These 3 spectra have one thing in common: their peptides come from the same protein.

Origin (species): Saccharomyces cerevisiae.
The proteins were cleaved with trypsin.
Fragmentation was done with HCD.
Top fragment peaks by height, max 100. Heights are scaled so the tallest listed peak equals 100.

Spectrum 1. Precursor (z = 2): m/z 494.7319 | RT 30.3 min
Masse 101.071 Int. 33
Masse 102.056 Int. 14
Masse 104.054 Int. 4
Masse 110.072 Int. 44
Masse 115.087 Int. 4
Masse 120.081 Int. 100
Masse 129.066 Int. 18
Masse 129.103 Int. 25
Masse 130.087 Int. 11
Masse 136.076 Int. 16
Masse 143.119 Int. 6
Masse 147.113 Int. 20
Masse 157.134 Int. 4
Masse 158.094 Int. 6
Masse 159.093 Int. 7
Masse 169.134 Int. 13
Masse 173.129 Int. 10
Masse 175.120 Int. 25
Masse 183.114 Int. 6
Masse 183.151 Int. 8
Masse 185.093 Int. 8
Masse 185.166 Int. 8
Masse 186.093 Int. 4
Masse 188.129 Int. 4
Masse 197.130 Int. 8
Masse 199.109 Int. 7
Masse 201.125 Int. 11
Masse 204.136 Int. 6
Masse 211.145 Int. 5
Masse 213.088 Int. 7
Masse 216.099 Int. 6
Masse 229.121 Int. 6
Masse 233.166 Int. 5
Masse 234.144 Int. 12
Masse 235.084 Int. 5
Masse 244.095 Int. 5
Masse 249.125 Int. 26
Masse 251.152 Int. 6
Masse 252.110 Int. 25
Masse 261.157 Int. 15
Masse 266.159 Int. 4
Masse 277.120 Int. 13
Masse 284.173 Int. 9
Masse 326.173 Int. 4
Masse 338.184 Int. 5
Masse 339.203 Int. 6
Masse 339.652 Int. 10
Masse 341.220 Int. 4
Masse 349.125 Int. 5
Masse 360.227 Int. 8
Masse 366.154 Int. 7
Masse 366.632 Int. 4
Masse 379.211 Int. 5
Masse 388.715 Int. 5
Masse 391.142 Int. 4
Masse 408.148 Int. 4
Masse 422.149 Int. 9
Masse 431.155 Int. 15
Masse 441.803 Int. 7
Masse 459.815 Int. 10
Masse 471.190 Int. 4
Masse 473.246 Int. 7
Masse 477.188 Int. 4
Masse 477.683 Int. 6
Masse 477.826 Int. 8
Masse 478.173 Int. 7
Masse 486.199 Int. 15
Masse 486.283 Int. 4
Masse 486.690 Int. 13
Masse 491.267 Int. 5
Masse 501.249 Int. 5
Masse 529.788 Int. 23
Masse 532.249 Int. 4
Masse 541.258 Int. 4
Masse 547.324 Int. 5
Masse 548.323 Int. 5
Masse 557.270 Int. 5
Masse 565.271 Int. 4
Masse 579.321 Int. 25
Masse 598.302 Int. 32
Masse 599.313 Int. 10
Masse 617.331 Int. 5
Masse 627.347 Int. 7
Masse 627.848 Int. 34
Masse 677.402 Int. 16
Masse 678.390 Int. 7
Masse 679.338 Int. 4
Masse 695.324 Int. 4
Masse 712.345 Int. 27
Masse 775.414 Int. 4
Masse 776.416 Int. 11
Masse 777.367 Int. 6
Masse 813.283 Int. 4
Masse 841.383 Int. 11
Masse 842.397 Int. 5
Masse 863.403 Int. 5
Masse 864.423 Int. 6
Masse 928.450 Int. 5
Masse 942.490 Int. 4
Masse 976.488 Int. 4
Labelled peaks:
ion	m/z
y1	175.120
y2	338.184
y3	501.249
y4	598.302
y5	712.345
y6	841.383
b2	277.120
y1-NH3	158.094
y5-NH3	695.324
b4-NH3	471.190
a2	249.125
immonium E	102.056
immonium F	120.081
immonium Y	136.076
Best match: FENPYYR (firm)
Likely co-fragmented peptide: GAAGIHLEDQMVGGK (3+, m/z 494.92): b2 129.066, y1 147.113, y2 204.136, y3 261.157, y4 360.227, y5 491.267, y8 863.403, b9 864.423, y9 976.488

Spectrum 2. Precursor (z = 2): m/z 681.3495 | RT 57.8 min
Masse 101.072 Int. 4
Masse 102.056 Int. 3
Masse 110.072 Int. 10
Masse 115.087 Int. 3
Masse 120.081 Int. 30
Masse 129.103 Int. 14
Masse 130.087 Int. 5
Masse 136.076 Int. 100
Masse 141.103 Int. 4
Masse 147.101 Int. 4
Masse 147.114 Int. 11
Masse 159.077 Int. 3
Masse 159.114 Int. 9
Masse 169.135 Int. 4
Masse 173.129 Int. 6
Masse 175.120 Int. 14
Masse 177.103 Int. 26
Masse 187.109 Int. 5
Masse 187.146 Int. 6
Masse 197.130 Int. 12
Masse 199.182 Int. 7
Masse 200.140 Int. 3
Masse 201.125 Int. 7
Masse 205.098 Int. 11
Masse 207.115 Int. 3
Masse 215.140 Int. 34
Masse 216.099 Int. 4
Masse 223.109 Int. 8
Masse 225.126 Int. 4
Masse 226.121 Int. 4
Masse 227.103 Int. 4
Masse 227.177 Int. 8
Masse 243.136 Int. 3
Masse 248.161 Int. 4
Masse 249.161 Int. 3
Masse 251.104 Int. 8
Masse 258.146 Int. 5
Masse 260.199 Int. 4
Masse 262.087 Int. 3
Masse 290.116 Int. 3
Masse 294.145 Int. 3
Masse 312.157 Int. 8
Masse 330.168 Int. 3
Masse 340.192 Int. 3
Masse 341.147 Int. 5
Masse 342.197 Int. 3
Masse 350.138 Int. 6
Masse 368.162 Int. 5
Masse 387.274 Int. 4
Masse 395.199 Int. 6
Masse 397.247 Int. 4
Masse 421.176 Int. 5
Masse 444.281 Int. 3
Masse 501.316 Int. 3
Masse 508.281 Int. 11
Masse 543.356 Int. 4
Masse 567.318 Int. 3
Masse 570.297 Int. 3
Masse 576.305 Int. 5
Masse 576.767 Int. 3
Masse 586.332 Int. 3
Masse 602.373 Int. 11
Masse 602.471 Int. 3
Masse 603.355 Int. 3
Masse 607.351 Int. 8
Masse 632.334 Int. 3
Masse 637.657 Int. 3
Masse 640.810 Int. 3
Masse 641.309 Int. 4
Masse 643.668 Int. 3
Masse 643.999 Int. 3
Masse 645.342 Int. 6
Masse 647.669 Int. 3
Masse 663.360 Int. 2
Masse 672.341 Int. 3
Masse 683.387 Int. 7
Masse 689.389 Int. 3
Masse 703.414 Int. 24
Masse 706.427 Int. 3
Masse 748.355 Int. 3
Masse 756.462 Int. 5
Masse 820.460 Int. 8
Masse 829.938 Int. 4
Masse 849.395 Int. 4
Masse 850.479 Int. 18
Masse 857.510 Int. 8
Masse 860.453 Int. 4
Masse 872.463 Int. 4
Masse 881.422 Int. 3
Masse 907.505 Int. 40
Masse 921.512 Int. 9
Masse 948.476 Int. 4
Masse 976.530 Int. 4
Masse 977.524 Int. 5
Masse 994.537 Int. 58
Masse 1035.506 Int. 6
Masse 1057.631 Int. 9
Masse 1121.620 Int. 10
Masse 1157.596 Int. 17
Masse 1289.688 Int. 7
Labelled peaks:
ion	m/z
y1	175.120
y3	387.274
y4	501.316
y5	602.373
y6	703.414
y7	850.479
y8	907.505
y9	994.537
y10	1157.596
b2	205.098
b3	368.162
y9-H2O	976.530
y10-H2O^2	570.297
a2	177.103
precursor-H2O^2	672.341
int(TN)	216.099
int(YS-CO)	223.109
int(YS)	251.104
immonium F	120.081
immonium Y	136.076
Best match: GFYSGFTTNLVR (firm)

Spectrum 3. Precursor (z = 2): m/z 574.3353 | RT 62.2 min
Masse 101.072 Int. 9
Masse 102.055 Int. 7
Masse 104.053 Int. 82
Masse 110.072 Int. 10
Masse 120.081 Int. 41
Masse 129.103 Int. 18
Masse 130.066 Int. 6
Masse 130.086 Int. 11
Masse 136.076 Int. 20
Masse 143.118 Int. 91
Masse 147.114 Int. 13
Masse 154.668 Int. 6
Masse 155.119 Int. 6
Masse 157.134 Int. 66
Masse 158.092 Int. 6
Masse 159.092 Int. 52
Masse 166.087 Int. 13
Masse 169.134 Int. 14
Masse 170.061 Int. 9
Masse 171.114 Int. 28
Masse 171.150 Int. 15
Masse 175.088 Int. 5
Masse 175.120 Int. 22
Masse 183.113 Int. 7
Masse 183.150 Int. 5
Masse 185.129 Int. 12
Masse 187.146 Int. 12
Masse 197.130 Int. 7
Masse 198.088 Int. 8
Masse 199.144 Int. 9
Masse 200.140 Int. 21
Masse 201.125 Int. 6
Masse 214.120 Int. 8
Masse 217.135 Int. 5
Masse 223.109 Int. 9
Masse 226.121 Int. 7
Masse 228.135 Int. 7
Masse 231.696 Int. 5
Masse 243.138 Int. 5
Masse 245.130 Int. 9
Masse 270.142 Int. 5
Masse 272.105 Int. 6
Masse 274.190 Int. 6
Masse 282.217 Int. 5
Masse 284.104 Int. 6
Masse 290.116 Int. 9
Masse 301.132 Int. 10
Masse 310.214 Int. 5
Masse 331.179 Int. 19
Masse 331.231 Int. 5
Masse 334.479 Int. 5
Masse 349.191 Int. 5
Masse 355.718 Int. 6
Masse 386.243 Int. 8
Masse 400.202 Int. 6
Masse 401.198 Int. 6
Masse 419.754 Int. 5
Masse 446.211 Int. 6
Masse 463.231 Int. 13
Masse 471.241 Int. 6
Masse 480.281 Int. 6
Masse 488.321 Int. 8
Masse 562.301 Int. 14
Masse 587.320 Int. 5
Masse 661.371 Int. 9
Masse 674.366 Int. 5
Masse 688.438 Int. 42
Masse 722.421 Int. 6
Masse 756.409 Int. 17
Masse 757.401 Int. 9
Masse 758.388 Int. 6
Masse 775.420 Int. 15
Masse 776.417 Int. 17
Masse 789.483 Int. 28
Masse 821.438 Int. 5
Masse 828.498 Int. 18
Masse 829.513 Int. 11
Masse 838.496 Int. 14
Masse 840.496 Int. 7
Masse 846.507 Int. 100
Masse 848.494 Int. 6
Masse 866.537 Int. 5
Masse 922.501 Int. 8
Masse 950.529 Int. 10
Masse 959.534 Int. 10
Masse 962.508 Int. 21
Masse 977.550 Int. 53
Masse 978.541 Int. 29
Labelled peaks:
ion	m/z
y1	175.120
y2	274.190
y4	488.321
y6	688.438
y7	789.483
y8	846.507
y9	977.550
b2	171.114
y1-NH3	158.092
y7-H2O^2	386.243
y8-H2O	828.498
y9-H2O	959.534
a2	143.118
int(MGT)	290.116
immonium M	104.053
Best match: GIMGTLSTIVR (good)

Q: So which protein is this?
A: Mitochondrial nicotinamide adenine dinucleotide transporter 1 (YIA6, P40556).

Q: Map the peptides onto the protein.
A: FENPYYR (114-120), GIMGTLSTIVR (121-131), GFYSGFTTNLVR (335-346).

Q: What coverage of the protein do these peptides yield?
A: covered=30; length=373 residues; coverage=8%